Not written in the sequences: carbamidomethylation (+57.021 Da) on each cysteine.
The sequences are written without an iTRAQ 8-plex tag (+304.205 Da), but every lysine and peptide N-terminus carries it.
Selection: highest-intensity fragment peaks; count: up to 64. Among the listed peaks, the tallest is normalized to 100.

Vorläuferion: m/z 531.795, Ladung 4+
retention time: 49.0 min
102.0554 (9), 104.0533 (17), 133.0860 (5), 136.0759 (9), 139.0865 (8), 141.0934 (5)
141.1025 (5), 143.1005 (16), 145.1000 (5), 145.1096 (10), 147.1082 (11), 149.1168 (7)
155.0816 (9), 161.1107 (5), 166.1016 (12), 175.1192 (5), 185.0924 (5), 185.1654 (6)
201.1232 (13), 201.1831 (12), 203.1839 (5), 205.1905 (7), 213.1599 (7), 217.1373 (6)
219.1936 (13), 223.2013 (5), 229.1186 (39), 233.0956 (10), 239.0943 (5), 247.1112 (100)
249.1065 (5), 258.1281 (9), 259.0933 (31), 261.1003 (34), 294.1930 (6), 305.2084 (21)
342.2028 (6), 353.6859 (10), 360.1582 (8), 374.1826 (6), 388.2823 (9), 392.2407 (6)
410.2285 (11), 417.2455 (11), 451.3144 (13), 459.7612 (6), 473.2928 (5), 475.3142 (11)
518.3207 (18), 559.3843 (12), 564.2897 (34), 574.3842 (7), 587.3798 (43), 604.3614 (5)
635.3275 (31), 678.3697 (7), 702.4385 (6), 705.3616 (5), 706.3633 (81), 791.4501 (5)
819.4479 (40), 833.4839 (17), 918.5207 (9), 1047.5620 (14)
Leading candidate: SGDAAIVEMIPGKPM
Match confidence: confident
Explained intensity: 48%
Precursor neutral mass: 2123.151 Da
Order not fixed by the main ion series: G2-D3, M9-I10, P11-K13, P14-M15
Explained peaks: imm(E) at 102.0554, imm(M) at 104.0533, y2 at 247.1112, internal IVE at 342.2028, internal VEM at 360.1582, b1 at 392.2407, y5²⁺ at 417.2455, b3 at 564.2897, internal PGK at 587.3798, b4 at 635.3275, a5 at 678.3697, b5 at 706.3633, a6 at 791.4501, b6 at 819.4479, y5 at 833.4839, b7 at 918.5207, b8 at 1047.5620

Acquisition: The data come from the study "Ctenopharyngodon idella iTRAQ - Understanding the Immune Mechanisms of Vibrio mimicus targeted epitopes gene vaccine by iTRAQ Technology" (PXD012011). Sample organism: Ctenopharyngodon idella. The enzyme used for digestion was trypsin. The mass spectrometer used for acquisition was Q Exactive.